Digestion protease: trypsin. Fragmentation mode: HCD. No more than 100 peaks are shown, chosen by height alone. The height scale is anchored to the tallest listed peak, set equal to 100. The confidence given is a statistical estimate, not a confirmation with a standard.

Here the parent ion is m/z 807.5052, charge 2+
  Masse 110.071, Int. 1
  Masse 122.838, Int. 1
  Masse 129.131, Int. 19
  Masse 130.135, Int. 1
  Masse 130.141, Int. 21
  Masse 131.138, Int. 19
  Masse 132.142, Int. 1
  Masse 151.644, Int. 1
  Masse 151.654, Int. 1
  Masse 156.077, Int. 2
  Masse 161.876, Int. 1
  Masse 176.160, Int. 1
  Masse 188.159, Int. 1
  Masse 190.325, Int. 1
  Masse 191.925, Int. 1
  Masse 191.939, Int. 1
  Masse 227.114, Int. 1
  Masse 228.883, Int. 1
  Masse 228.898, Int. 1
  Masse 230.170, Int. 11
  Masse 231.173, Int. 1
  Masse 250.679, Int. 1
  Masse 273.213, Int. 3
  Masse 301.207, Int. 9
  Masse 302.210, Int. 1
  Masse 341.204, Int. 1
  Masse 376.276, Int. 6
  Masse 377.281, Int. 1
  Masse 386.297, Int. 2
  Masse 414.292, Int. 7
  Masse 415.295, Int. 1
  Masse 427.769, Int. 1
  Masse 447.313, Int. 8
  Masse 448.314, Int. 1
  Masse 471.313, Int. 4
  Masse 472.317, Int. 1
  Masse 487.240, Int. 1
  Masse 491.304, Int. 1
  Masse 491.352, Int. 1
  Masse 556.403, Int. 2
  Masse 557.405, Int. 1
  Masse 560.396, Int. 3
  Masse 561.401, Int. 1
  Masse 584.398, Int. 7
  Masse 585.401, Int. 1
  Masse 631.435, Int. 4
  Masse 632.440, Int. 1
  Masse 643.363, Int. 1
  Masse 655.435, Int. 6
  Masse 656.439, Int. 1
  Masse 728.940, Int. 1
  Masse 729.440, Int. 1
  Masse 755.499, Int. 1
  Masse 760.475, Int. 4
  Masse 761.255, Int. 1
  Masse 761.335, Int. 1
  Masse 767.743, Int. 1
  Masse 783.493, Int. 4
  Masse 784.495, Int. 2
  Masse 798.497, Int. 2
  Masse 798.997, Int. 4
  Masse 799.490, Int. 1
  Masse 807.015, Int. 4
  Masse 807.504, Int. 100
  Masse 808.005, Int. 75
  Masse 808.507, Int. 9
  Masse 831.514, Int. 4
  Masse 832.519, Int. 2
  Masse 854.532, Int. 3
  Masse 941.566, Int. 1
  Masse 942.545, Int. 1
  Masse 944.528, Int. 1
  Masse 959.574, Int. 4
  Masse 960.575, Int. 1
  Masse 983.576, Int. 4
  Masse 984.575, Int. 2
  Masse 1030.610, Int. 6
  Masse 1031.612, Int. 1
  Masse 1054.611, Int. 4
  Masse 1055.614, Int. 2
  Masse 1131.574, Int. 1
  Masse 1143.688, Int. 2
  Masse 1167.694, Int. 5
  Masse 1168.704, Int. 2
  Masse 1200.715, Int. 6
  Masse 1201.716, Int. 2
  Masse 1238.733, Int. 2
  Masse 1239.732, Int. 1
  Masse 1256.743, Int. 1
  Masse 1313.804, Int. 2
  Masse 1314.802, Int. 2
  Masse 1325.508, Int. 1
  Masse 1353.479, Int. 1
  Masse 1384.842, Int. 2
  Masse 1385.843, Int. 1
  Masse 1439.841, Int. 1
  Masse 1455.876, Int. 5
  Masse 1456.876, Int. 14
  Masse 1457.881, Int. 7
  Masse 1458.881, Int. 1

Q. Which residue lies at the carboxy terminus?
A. Lysine, i.e. K.

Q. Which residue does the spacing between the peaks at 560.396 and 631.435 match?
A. A gap of 71.039 fits alanine (A), residue mass 71.037.

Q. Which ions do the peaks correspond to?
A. 376.276 -> y1+ +K[+229.1629], 447.313 -> y2+ +A, 560.396 -> y3+ +I, 631.435 -> y4+ +A, 760.475 -> y5+ +E, 831.514 -> y6+ +A, 959.574 -> y7+ +Q, 1030.610 -> y8+ +A, 1143.688 -> y9+ +L, 1200.715 -> y10+ +G, 1313.804 -> y11+ +I, 301.207 -> b1+ +[+229.1629]-A, 414.292 -> b2+ +I, 471.313 -> b3+ +G, 584.398 -> b4+ +L, 655.435 -> b5+ +A, 783.493 -> b6+ +Q, 854.532 -> b7+ +A, 983.576 -> b8+ +E, 1054.611 -> b9+ +A, 1167.694 -> b10+ +I, 1238.733 -> b11+ +A, 941.566 -> y7-H2O+, 942.545 -> y7-NH3+, 273.213 -> a1+, 386.297 -> a2+, 556.403 -> a4+, 755.499 -> a6+, 798.497 -> precursor-H2O++, 798.997 -> precursor-NH3++, 807.504 -> precursor++, 230.170 -> whole tag, 129.131 -> tag reporter, 130.135 -> tag reporter, 130.141 -> tag reporter, 131.138 -> tag reporter, 132.142 -> tag reporter 13C, 231.173 -> whole tag 13C, 302.210 -> b1+ 13C, 377.281 -> y1+ 13C, 415.295 -> b2+ 13C, 448.314 -> y2+ 13C, 472.317 -> b3+ 13C, 557.405 -> a4+ 13C, 561.401 -> y3+ 13C, 585.401 -> b4+ 13C, 632.440 -> y4+ 13C, 656.439 -> b5+ 13C, 784.495 -> b6+ 13C, 808.005 -> precursor++ 13C, 808.507 -> precursor++ 13C2, 832.519 -> y6+ 13C, 960.575 -> y7+ 13C, 984.575 -> b8+ 13C, 1031.612 -> y8+ 13C, 1055.614 -> b9+ 13C, 1168.704 -> b10+ 13C, 1201.716 -> y10+ 13C, 1239.732 -> b11+ 13C, 1314.802 -> y11+ 13C

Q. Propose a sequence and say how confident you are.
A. [+229.1629]-AIGLAQAEAIAK[+229.1629], secure

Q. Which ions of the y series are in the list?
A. y1, y2, y3, y4, y5, y6, y7, y8, y9, y10 and y11.

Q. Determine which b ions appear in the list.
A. b1, b2, b3, b4, b5, b6, b7, b8, b9, b10 and b11.